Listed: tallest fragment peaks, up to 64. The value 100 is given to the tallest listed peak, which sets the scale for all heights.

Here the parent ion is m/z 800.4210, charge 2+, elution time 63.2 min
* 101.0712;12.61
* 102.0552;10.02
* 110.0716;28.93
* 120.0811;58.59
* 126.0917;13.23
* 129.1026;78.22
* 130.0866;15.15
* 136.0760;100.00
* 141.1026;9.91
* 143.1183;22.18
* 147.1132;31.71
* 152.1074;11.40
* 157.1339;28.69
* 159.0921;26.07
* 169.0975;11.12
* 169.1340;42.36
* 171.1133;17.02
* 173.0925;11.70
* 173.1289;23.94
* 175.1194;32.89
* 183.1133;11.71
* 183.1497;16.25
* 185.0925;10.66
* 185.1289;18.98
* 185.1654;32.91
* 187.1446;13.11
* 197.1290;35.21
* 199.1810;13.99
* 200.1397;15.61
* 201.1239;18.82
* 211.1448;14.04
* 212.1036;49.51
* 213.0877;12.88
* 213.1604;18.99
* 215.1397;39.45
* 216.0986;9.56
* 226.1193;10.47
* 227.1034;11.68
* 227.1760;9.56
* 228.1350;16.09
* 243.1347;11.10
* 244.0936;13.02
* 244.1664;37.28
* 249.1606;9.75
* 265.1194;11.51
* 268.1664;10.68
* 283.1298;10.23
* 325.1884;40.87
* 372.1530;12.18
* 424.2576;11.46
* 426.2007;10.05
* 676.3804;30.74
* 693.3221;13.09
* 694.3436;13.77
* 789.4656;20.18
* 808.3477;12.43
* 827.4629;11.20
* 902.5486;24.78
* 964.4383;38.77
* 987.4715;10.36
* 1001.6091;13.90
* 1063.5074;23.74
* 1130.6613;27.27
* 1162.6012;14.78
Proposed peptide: VIPNIVGVDIGC[+57.0215]GMR, 0.90
Modified residues: carbamidomethylation on C12; Formula: C68H118N20O20S2; Monoisotopic mass: 1598.8273 Da; Precursor error: +0.1 ppm; Share of listed intensity explained: 14%; Bonds covered: 7 of 14; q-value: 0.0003; Precursor neutral mass: 1598.827 Da
Peak assignments: 964.4383 y9, 185.1654 a2, 175.1194 y1, 1063.5074 y10, 213.1604 b2, 694.3436 y13 2+, 693.3221 y6, 808.3477 y7, 424.2576 b4

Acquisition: Conditions of this sample: organism: mouse cecal microbiota; treatment: 100% U-13C glucose labelling; medium: deoxygenated M9 medium with 0.3 g/L sodium thioglycolate; setting: anaerobic incubation. Digestion enzyme: trypsin. Acquisition details: instrument Orbitrap Fusion Lumos, fragmentation HCD.